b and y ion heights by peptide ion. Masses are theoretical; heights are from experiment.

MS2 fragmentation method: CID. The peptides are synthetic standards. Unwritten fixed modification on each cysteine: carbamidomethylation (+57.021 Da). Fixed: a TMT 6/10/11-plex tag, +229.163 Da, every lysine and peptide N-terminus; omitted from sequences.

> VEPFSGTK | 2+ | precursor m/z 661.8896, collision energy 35
[329.239, 230] <b1>, [376.276, 90] <y1>,
[458.281, 629] <b2>, [477.323, 40] <y2>,
[534.345, 110] <y3>, [555.334, 30] <b3>,
[621.377, 130] <y4>, [702.402, 50] <b4>,
[768.445, 50] <y5>, [789.434, 50] <b5>,
[846.456, 20] <b6>, [865.498, 999] <y6>,
[947.504, 40] <b7>, [994.541, 240] <y7>

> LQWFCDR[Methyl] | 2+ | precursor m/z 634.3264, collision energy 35
[189.135, 210] <y1>, [304.162, 50] <y2>,
[306.134, 20] <y4^2+>, [343.254, 380] <b1>,
[463.203, 10] <y6^2+>, [464.192, 60] <y3>,
[471.313, 480] <b2>, [611.261, 170] <y4>,
[657.392, 310] <b3>, [797.340, 290] <y5>,
[804.461, 330] <b4>, [925.398, 380] <y6>,
[964.491, 160] <b5>, [1079.518, 999] <b6>

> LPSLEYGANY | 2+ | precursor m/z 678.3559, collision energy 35
[296.124, 247] <y2>, [343.254, 200] <b1>,
[367.161, 35] <y3>, [424.183, 117] <y4>,
[527.339, 47] <b3>, [587.246, 588] <y5>,
[640.423, 165] <b4>, [716.289, 71] <y6>,
[769.466, 999] <b5>, [829.373, 24] <y7>,
[932.529, 599] <b6>, [989.551, 165] <b7>,
[1013.457, 117] <y9>, [1060.588, 729] <b8>,
[1174.631, 59] <b9>

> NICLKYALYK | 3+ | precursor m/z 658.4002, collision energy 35
[344.213, 270] <b1>, [376.276, 350] <y1>,
[457.297, 140] <b2>, [539.339, 569] <y2>,
[544.339, 899] <b5^2+>, [617.328, 170] <b3>,
[622.394, 320] <y6^2+>, [625.870, 999] <b6^2+>,
[661.389, 80] <b7^2+>, [678.936, 160] <y7^2+>,
[717.931, 689] <b8^2+>, [723.460, 370] <y4>,
[730.412, 90] <b4>, [758.952, 490] <y8^2+>,
[799.462, 250] <b9^2+>, [815.494, 300] <y9^2+>,
[886.524, 260] <y5>, [1087.670, 40] <b5>,
[1243.781, 10] <y6>, [1250.733, 10] <b6>,
[1321.770, 10] <b7>

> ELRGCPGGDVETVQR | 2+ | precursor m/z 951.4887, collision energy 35
[359.213, 40] <b1>, [503.294, 240] <y4>,
[586.290, 160] <b9^2+>, [628.398, 120] <b3>,
[700.346, 80] <b11^2+>, [731.405, 999] <y6>,
[750.869, 120] <b12^2+>, [772.386, 919] <y14^2+>,
[800.404, 80] <b13^2+>, [845.450, 200] <b5>,
[846.432, 120] <y7>, [864.433, 200] <b14^2+>,
[903.453, 160] <y8>, [1057.527, 160] <y10>,
[1171.573, 999] <b9>, [1274.579, 200] <y12>,
[1399.684, 200] <b11>, [1727.858, 160] <b14>